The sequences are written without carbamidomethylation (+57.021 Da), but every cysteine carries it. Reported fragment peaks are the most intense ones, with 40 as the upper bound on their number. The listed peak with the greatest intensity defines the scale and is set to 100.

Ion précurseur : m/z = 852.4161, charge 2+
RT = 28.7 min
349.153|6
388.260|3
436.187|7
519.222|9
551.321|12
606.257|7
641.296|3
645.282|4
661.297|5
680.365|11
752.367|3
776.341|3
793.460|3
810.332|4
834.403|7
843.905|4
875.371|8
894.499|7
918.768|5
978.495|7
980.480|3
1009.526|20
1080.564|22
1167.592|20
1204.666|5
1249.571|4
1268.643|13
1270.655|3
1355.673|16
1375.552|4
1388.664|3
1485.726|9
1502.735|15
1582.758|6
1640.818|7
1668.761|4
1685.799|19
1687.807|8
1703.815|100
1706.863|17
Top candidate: NSFSTSADTLEYLQK
ID confidence: 0.99
Error: +7.4 ppm
Explained intensity: 69%
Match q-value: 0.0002
Precursor neutral mass: 1702.818 Da
Order not fixed by the main ion series: N1-S2, T9-L10, L13-K15
Annotated peaks: b3 at 349.15, y3 at 388.26, b4 at 436.19, b5-H2O at 519.22, y4 at 551.32, b6-H2O at 606.26, y5 at 680.37, b8 at 810.33, p-NH3++ at 843.91, y7 at 894.50, y8 at 1009.53, y9 at 1080.56, y10 at 1167.59, y11 at 1268.64, y12 at 1355.67, y13-NH3 at 1485.73, y13 at 1502.74, p at 1703.82

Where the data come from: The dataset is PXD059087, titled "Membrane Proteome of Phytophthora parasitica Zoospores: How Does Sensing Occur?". Organism(s): Phytophthora nicotianae. Digestion of the proteins employed trypsin. Spectrometer: timsTOF Pro.